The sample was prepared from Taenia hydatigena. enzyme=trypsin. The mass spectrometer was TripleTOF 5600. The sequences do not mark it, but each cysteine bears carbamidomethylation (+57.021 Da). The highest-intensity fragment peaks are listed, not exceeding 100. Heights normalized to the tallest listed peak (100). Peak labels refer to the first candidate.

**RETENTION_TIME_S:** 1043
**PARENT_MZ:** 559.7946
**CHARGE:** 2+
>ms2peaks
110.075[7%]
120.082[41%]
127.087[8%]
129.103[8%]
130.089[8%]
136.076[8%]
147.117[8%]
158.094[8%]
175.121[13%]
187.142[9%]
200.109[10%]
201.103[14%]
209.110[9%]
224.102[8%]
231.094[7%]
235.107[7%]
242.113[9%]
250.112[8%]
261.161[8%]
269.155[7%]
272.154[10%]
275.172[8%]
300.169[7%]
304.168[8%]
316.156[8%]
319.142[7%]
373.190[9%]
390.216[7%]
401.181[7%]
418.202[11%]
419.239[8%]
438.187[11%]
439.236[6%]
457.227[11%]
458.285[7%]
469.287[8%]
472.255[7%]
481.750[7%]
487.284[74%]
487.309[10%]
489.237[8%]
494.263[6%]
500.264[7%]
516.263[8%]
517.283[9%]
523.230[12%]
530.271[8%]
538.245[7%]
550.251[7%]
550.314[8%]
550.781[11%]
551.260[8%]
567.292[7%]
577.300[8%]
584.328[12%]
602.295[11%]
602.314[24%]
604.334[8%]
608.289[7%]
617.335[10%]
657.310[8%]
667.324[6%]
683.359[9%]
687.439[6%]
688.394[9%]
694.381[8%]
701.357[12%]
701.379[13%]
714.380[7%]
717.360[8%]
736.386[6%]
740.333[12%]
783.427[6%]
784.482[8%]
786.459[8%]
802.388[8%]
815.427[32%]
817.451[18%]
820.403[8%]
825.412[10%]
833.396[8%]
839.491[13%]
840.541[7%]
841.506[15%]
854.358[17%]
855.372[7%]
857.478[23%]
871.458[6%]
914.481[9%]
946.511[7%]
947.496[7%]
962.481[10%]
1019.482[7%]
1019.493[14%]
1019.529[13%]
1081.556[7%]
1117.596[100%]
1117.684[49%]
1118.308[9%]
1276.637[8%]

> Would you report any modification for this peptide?
No, nothing to report.

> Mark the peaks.
y5 at 487.284 | y6 +D at 602.314 | y7 +V at 701.379 | y8 +N at 815.427 | y9 +F at 962.481 | y9++ at 481.750 | y10 +G at 1019.529 | b3 +VGF at 304.168 | b4 +N at 418.202 | b5 +V at 517.283 | y7-H2O at 683.359 | b4-NH3 at 401.181 | a2 at 129.103 | a4 at 390.216 | precursor-H2O++ at 550.781 | internal PGS-H2O at 224.102 | internal PGS at 242.113 | internal GFN at 319.142 | F immonium at 120.082

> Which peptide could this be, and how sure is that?
VGFNVDPGSVK - 0.99

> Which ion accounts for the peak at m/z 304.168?
m/z 304.168 is labelled b3, which refers to the first 3 residues (VGF), charge 1+.

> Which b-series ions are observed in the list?
b3, b4 and b5.

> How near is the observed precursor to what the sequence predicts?
Expected m/z 559.7957; deviation -1.9 ppm.